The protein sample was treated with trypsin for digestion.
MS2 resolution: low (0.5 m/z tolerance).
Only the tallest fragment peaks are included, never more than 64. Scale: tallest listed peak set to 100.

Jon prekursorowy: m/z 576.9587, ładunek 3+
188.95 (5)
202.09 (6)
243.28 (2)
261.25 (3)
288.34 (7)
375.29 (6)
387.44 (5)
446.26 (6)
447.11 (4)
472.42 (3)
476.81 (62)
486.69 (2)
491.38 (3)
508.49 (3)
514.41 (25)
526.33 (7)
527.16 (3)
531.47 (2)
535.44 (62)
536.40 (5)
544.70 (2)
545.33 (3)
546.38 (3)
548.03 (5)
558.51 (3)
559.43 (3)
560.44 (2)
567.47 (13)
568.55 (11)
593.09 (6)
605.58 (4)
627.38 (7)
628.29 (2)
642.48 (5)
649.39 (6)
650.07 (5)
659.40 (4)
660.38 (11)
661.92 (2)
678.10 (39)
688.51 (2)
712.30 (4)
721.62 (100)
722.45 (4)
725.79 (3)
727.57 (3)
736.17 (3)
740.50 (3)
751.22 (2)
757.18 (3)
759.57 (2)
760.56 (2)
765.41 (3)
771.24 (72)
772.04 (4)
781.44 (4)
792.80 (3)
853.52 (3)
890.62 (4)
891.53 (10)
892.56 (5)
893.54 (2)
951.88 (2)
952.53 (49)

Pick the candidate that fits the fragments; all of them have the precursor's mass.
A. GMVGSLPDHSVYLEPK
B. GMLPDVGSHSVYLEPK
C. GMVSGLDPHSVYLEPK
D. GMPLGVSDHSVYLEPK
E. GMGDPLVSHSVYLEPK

C, GMVSGLDPHSVYLEPK.

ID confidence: high, 99%
Annotated peaks:
288.34	b3
375.29	b4
514.41	y14+++
535.44	y9++
545.33	b6
660.38	b7
678.10	y12++
721.62	y13++
771.24	y14++